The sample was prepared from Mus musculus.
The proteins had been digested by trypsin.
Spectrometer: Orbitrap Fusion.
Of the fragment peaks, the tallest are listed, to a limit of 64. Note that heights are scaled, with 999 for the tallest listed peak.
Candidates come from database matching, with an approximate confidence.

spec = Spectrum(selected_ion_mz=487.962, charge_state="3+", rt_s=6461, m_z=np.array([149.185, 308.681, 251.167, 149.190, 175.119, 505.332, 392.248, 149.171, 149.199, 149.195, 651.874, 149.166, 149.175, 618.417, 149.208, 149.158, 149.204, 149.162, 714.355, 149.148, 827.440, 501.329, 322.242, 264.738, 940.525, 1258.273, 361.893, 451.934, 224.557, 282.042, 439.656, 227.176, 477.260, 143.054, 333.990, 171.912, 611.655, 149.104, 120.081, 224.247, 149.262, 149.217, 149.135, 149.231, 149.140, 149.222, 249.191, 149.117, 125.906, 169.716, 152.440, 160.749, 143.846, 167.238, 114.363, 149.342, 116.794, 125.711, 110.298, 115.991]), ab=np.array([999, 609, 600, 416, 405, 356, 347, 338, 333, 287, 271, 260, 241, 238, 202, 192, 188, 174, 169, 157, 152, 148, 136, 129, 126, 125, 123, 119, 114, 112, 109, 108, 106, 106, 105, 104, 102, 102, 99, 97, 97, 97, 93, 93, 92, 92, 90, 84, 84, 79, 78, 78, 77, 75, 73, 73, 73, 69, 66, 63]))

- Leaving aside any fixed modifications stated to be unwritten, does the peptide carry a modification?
  Modified: yes (a TMTpro tag on the N-terminus).

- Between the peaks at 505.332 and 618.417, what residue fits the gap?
  The gap comes to 113.085. The residue that fits is leucine or isoleucine (L/I), residue mass 113.084.

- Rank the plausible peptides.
  - (tmtpro)-SLILDDRGLR (confidence 99%)

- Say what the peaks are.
  y1 at 175.12, y4 at 501.33, y4++ at 251.17, y5++ at 308.68, b1 at 392.25, b2 at 505.33, b3 at 618.42, y6-NH3 at 714.36, y7-NH3 at 827.44, y8-NH3 at 940.53

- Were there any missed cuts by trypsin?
  Missed cleavage count: 1; located after R7.